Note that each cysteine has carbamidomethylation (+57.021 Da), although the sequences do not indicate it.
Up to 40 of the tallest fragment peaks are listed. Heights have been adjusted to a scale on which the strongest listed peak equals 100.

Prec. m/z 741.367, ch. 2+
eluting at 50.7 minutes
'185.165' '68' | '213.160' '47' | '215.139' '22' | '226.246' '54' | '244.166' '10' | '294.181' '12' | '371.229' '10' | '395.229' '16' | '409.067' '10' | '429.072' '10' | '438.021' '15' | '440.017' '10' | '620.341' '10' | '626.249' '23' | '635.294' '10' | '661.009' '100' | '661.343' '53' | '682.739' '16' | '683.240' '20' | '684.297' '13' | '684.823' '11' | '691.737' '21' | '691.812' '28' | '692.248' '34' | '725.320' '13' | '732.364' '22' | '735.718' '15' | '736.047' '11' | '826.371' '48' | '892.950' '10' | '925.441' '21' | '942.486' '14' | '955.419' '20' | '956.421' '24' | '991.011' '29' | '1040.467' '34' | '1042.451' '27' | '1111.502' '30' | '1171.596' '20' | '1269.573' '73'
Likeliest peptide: IVGTADVTVSQS(ph)PK
Probability correct: 90%
Alternative assignments: IVGTADVTVS(ph)QSPK - 10%
The site of the modification is ambiguous.
Modifications: phosphorylation on S12
Matched intensity: 44%
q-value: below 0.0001
Labelled peaks, assuming the first: 1269.573 [y12], 185.165 [a2], 826.371 [y7], 213.160 [b2], 1040.467 [y9], 1111.502 [y10], 626.249 [y5], 732.364 [p-H2O++], 925.441 [y8], 1171.596 [y12-H3PO4], 942.486 [y9-H3PO4], 725.320 [y6], 684.823 [y13++], 371.229 [b4], 635.294 [y12++], 244.166 [y2]

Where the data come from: Sampled organism(s): Arabidopsis thaliana. Experimental condition: strain: Col-0; genotype: wild type; material: root; treatment: abscisic acid (ABA); dose: 50 µM; time: 0 min; extract: phosphopeptide enrichment (HAMMOC). The peptides come from proteins digested with trypsin. Acquisition details: instrument Q Exactive, fragmentation HCD.